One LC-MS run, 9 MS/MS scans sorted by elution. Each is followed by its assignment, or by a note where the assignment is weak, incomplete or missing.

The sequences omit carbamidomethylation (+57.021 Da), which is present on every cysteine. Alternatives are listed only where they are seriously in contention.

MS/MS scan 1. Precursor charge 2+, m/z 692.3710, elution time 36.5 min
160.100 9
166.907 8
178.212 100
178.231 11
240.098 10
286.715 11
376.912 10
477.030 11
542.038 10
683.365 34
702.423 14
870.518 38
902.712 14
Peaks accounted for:
mz,ion
702.423,y5+
870.518,y7+ +PA
240.098,b2-NH3+
683.365,precursor-H2O++
Candidate: QQEQPAATK[GG]IR (prob. 60%)

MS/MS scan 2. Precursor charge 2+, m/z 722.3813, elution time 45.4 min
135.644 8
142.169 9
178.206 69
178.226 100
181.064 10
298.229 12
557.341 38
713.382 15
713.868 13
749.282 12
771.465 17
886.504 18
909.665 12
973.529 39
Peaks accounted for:
mz,ion
557.341,y5+
771.465,y7+ +TL
886.504,y8+ +D
973.529,y9+ +S
713.382,precursor-H2O++
713.868,precursor-NH3++
Candidate: NNK[GG]SDTLPLATR (prob. 90%)
Backbone bonds with an ion: 4 of 11 | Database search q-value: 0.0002 | Protein: Periodic tryptophan protein 2 homolog (PWP2, Q15269) | Stretches of unproven order: N1-K3, T6-L7, P8-R12

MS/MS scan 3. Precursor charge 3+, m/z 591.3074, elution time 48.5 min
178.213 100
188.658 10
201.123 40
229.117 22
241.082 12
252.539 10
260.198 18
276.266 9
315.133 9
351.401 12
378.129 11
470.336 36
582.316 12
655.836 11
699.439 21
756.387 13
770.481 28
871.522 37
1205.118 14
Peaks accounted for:
mz,ion
260.198,y2+ +LK
470.336,y4+ +PL
699.439,y6+ +TQ
770.481,y7+ +A
871.522,y8+ +T
229.117,b2+ +VE
201.123,a2+
Candidate: VEEEDGK[GG]TATQPLLK (prob. 90%)
Backbone bonds with an ion: 6 of 14 | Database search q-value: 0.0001 | Protein: Solute carrier family 12 member 2 (SLC12A2, P55011) | Stretches of unproven order: V1-E2, E3-K7, T10-Q11, P12-L13, L14-K15

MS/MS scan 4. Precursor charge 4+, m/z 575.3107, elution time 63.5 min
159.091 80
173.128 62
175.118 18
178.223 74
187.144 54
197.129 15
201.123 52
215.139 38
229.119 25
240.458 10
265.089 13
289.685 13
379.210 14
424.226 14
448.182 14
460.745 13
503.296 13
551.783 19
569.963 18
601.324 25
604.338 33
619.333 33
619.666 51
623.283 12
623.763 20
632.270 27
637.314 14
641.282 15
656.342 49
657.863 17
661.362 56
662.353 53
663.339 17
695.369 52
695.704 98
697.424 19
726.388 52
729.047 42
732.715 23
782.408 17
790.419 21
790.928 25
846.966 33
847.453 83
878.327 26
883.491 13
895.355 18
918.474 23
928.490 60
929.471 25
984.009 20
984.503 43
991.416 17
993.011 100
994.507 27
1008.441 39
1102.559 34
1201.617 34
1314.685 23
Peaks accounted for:
mz,ion
175.118,y1+ +R
1102.559,y8+
551.783,y8++
1201.617,y9+ +V
601.324,y9++
657.863,y10++ +I
726.388,y11++ +H
790.419,y12++ +Q
846.966,y13++ +L
928.490,y14++ +Y
619.333,y14+++
993.011,y15++ +E
662.353,y15+++
695.369,y16+++ +V
729.047,y17+++ +T
215.139,b2+ +IT
847.453,b7+
984.503,b8+ +H
984.009,y15-H2O++
197.129,b2-H2O+
187.144,a2+
173.128,int(TV-CO)
201.123,int(TV)
229.119,int(VE)
379.210,int(LQH)
619.666,y14+++ 13C
695.704,y16+++ 13C
790.928,y12++ 13C
Candidate: ITVEYLQHIVEQKNGK[GG]ER (prob. 65%); alternatively ITVEYLQHIVEQK[GG]NGKER (prob. 30%)
These differ only in where the modification sits.
Protein: E3 ubiquitin-protein ligase RNF213 (RNF213, Q63HN8)

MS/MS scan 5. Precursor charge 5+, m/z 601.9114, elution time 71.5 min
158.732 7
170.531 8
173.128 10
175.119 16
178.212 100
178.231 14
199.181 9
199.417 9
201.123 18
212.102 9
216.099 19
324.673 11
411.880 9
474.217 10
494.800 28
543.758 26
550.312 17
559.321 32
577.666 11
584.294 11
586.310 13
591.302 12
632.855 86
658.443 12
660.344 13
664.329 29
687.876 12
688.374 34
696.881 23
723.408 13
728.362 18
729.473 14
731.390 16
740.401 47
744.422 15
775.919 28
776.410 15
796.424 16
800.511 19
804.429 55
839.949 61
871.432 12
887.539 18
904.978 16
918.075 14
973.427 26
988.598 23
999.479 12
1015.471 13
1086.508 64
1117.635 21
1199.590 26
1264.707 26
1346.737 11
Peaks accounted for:
mz,ion
175.119,y1+ +R
658.443,y4+ +KLK[GG]
729.473,y5+ +A
800.511,y6+ +A
887.539,y7+ +S
988.598,y8+ +T
494.800,y8++
1117.635,y9+ +E
559.321,y9++
1264.707,y10+ +F
632.855,y10++
696.881,y11++ +Q
740.401,y12++ +S
775.919,y13++ +A
804.429,y14++ +G
839.949,y15++ +A
201.123,b2+ +LS
1015.471,b9+
1086.508,b10+ +A
543.758,b10++
1199.590,b11+ +L
664.329,b12++ +Q
728.362,b14++ +AG
550.312,y9-H2O++
687.876,y11-H2O++
688.374,y11-NH3++
731.390,y12-H2O++
173.128,a2+
216.099,int(SQ)
Candidate: LSELDDRADALQAGASQFETSAAKLK[GG]R (prob. 50%); alternatively LSELDDRADALQAGASQFETSAAK[GG]LKR (prob. 45%)
These differ only in where the modification sits.

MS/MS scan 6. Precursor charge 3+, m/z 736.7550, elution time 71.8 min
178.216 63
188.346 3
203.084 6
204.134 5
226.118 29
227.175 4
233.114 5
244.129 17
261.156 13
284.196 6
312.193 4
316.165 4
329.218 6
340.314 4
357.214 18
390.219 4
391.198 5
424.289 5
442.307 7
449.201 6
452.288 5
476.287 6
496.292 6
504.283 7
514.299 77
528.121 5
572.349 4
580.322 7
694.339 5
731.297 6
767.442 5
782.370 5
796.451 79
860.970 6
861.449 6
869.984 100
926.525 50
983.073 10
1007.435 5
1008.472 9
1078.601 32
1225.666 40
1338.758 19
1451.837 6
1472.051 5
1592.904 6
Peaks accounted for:
mz,ion
204.134,y2+ +GK
261.156,y3+ +G
514.299,y6+ +PGV
796.451,y15++
869.984,y16++ +F
926.525,y17++ +L
983.073,y18++ +L
244.129,b3+ +GSV
357.214,b4+ +L
226.118,b3-H2O+
452.288,b5-H2O+
329.218,a4+
227.175,int(LL)
284.196,int(GLL)
Candidate: GSVLLFPSRPGLLK[GG]DPGVGGK (prob. 90%)
Backbone bonds with an ion: 7 of 20 | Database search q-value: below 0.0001 | Protein: tRNA (34-2'-O)-methyltransferase regulator WDR6 (WDR6, Q9NNW5) | Stretches of unproven order: G1-V3, P7-D15, P16-V18, G20-K21

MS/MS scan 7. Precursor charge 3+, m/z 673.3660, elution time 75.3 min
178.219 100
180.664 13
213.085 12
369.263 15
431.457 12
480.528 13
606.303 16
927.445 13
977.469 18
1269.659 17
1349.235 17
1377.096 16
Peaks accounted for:
mz,ion
606.303,y5+
977.469,y8+ +EEI
369.263,b3+ +RVL
Candidate: RVLPGK[GG]YLEEIATQMR (prob. 60%)

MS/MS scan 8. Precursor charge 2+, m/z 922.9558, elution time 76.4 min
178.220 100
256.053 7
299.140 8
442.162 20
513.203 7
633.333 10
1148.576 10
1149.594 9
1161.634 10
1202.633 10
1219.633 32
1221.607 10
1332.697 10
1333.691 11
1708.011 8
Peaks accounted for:
mz,ion
633.333,y5+
1148.576,y8+ +CLK[GG]
1219.633,y9+ +A
1332.697,y10+ +I
442.162,b3+ +YYD
513.203,b4+ +A
299.140,a2+
1333.691,y10+ 13C
Candidate: YYDAIACLK[GG]NLQMK (prob. 90%)
Backbone bonds with an ion: 5 of 13 | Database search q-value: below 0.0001 | Protein: AH receptor-interacting protein (AIP, O00170) | Stretches of unproven order: Y1-D3, C7-K9, N10-K14

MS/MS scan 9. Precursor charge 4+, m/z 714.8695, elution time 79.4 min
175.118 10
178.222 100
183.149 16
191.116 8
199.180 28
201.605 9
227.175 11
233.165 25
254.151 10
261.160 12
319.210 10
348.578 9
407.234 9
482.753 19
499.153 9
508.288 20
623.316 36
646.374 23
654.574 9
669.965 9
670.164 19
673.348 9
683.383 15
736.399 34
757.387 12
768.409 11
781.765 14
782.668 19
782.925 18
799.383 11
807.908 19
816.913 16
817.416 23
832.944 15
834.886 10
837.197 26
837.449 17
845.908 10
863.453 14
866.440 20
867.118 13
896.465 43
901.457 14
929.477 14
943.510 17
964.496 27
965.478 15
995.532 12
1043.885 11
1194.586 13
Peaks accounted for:
mz,ion
175.118,y1+ +R
508.288,y4+ +SFV
623.316,y5+ +D
736.399,y6+ +I
964.496,y8+ +PM
482.753,y8++
261.160,b2+ +FI
896.465,b14++
233.165,a2+
Candidate: FIPLYSK[GG]VQRPCTSTPMIDSFVR (prob. 90%)
Backbone bonds with an ion: 7 of 22 | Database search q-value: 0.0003 | Protein: Ubiquitin carboxyl-terminal hydrolase 10 (USP10, Q14694) | Stretches of unproven order: F1-I2, P3-S14, P16-M17, S20-V22

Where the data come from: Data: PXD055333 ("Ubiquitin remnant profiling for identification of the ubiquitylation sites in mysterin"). In terms of species, the sample is from Homo sapiens. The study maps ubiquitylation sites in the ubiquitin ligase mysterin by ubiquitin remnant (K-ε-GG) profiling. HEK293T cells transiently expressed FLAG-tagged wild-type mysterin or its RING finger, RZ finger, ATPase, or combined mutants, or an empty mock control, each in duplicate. Sample details: strain: HEK293T; material: cells; genotype: mysterin RZ finger mutant (H4509A) overexpression; extract: K-ε-GG ubiquitin remnant peptide enrichment. Enzymatic digestion was performed using trypsin. Which instrument and fragmentation? Orbitrap Fusion Lumos and HCD.